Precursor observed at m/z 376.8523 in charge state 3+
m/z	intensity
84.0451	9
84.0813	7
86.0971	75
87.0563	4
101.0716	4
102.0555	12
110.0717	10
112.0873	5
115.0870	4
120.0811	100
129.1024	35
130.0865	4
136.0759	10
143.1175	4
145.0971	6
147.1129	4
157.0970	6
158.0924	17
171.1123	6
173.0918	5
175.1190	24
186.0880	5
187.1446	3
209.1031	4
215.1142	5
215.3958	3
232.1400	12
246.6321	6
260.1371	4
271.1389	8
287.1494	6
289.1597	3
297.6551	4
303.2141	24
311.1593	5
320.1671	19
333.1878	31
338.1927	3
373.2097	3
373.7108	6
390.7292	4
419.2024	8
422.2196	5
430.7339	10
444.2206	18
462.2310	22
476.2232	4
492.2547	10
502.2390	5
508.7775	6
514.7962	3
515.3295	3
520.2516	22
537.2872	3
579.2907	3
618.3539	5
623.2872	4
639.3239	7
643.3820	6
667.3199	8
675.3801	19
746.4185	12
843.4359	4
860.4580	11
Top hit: FRDTFETGR, 0.99
Molecular formula: C49H73N15O16
Precursor mass error: -0.8 ppm
Intensity explained: 45%
Bond coverage: 6 of 8
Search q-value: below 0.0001
Labelled peaks:
84.0451	9	imm(E-H2O)
84.0813	7	none
86.0971	75	none
87.0563	4	none
101.0716	4	none
102.0555	12	imm(E)
110.0717	10	none
112.0873	5	imm(R-NH3)
115.0870	4	none
120.0811	100	imm(F)
129.1024	35	none
130.0865	4	none
136.0759	10	none
143.1175	4	none
145.0971	6	none
147.1129	4	none
157.0970	6	none
158.0924	17	y1-NH3
171.1123	6	none
173.0918	5	none
175.1190	24	y1
186.0880	5	none
187.1446	3	none
209.1031	4	none
215.1142	5	y2-NH3
215.3958	3	none
232.1400	12	y2
246.6321	6	none
260.1371	4	none
271.1389	8	none
287.1494	6	b2-NH3
289.1597	3	none
297.6551	4	none
303.2141	24	none
311.1593	5	none
320.1671	19	none
333.1878	31	y3
338.1927	3	none
373.2097	3	none
373.7108	6	none
390.7292	4	none
419.2024	8	b3
422.2196	5	none
430.7339	10	none
444.2206	18	y4-H2O
462.2310	22	y4
476.2232	4	none
492.2547	10	a4
502.2390	5	b4-H2O
508.7775	6	none
514.7962	3	none
515.3295	3	none
520.2516	22	b4
537.2872	3	none
579.2907	3	none
618.3539	5	none
623.2872	4	none
639.3239	7	a5
643.3820	6	none
667.3199	8	b5
675.3801	19	none
746.4185	12	none
843.4359	4	none
860.4580	11	none
Apparently also in the isolation window: IGVNAGSLDKR, 3+, precursor 377.21. Ions: 171.11 = b2, 303.21 = y2, 618.35 = y5, 675.38 = y6, 746.42 = y7, 860.46 = y8

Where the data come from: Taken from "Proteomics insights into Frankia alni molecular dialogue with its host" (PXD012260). Organism: Frankia alni ACN14a. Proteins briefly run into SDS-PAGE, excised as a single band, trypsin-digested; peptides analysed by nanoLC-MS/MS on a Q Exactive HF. Recorded for this sample: strain: ACN14a. Protease used: trypsin.